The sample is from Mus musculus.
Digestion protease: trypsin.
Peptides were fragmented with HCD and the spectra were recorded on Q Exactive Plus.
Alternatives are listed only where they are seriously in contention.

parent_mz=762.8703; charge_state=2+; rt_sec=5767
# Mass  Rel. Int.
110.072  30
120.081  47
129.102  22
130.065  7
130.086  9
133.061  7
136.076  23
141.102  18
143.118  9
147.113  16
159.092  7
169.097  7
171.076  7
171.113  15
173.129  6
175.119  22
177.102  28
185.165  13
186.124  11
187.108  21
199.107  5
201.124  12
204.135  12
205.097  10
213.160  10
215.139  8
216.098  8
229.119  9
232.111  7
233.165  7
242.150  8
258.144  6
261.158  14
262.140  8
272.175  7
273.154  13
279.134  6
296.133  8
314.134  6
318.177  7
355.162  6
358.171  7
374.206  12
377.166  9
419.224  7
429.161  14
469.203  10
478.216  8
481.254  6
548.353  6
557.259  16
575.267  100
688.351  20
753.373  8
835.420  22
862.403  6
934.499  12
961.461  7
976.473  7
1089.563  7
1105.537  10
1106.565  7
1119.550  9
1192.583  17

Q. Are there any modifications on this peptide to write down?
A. No modification to report.

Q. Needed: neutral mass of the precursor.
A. From (m/z − 1.00728) × 2 we get 1523.726 Da.

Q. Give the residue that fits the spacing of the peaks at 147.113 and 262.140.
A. The observed gap, 115.027, agrees with the residue mass of aspartate (D), 115.027.

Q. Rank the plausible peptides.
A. GFQSGNVFLPTDDK (prob. 99%)

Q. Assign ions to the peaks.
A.
120.081 → immonium F
129.102 → y1-H2O
130.086 → y1-NH3
147.113 → y1
177.102 → a2
205.097 → b2
262.140 → y2
314.134 → internal PTD
358.171 → internal SGNV
377.166 → y3
429.161 → internal PTDD
478.216 → y4
557.259 → y5-H2O
575.267 → y5
688.351 → y6
835.420 → y7
1192.583 → y11

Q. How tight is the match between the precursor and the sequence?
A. Expected m/z 762.8701; deviation +0.3 ppm.

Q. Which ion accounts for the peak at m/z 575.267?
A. The peak at m/z 575.267 belongs to y5, i.e. the last 5 residues (PTDDK), charge 1+.

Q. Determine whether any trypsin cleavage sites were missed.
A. None were missed.

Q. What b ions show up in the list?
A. b2.